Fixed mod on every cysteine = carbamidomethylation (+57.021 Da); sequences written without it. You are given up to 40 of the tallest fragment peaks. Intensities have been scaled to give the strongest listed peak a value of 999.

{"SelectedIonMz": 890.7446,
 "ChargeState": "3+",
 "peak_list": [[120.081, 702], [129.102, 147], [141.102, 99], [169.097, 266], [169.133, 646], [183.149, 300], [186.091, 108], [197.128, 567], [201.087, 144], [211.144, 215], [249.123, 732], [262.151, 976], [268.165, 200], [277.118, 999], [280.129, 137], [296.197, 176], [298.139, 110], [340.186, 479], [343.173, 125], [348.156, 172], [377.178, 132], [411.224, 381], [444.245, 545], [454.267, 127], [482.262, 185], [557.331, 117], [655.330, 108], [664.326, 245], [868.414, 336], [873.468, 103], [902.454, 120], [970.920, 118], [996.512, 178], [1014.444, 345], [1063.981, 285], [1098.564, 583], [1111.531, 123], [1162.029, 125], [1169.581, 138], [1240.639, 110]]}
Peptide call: FEAPVVSAEQQEEDDKGFSTVDSR
ID confidence: 0.90
Mods: none; Formula: C113H172N30O45; Monoisotopic mass: 2669.2093 Da; Error: +1.0 ppm; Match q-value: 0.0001; From protein: Eukaryotic translation initiation factor 3 subunit C (nip-1, Q7SBD4); Position in protein: 225-248; Species: Neurospora crassa
Fragment matches: 120.08 -> F immonium, 141.10 -> int(AP-CO), 169.10 -> int(AP), 169.13 -> int(PV-CO), 197.13 -> int(PV), 201.09 -> int(EA), 249.12 -> a_2, 262.15 -> y_2, 268.17 -> int(APV), 277.12 -> b_2, 280.13 -> int(EAP-H2O), 296.20 -> int(PVV), 298.14 -> int(EAP), 348.16 -> b_3, 377.18 -> y_3, 454.27 -> int(PVVSA), 664.33 -> y_6, 868.41 -> y_8, 970.92 -> y_17^2, 996.51 -> y_9, 1014.44 -> y_18^2, 1063.98 -> y_19^2, 1111.53 -> y_10, 1162.03 -> y_21^2

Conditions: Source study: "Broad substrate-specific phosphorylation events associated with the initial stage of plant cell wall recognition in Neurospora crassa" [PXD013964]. The sample material stems from Neurospora crassa. Recorded for this sample: strain: FGSC 2489; genotype: wild type; medium: Vogel's salts, pre-grown on 2% sucrose; treatment: glucomannodextrins; dose: 2 mM; time: 2 minute. The protein sample was treated with trypsin for digestion. The experiment used Q Exactive as its mass spectrometer.